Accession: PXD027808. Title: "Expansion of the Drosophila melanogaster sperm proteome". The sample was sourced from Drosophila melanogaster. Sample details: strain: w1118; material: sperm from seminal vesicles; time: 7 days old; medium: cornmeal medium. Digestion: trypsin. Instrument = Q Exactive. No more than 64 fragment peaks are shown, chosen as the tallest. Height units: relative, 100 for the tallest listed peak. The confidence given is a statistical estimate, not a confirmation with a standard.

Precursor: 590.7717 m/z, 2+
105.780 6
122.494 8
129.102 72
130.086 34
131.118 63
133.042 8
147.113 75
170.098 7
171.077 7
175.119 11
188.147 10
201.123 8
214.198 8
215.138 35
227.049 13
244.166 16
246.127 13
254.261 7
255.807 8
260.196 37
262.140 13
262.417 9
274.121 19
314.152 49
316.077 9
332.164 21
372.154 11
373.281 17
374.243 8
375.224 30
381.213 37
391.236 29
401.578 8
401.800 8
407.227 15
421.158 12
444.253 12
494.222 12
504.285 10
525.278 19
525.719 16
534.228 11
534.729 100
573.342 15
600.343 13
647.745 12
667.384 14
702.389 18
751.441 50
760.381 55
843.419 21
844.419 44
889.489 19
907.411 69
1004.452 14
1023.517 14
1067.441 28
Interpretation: IC[Carbamidomethyl]M[Oxidation]EQENIK
Conf.: firm
Monoisotopic mass: 1179.5264 Da | Precursor mass error: +2.1 ppm | Matched intensity: 37% | Residues the ladder does not order: E4-E6
Annotated peaks: 147.113 (y1); 129.102 (y1-H2O); 907.411 (y7); 760.381 (y6); 260.196 (y2); 130.086 (y1-NH3); 1067.441 (y8); 843.419 (y7-CH4SO); 274.121 (b2); 525.719 (y8-NH3++); 246.127 (a2); 421.158 (b3); 534.228 (y8++); 374.243 (y3); 133.042 (imm C(cam))